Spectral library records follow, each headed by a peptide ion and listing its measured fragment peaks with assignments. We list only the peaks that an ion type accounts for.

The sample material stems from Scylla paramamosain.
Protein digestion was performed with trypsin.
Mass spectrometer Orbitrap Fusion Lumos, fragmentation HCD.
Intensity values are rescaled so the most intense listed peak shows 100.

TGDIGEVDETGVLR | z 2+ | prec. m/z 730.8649
102.055=22% [imm(E)]
112.087=19% [imm(R-NH3)]
131.081=15% [a2]
141.066=12% [b2-H2O]
158.092=25% [y1-NH3]
159.077=48% [b2]
175.119=100% [y1]
240.134=15% [int. TGV-H2O]
256.093=8% [b3-H2O]
258.145=13% [int. TGV]
271.177=14% [y2-NH3]
274.104=65% [b3]
288.119=8% [int. ETG]
444.293=10% [y4]
545.341=18% [y5]
674.382=25% [y6]
789.407=12% [y7]
888.478=15% [y8]
1074.541=37% [y10]
Confidence in the match: 99%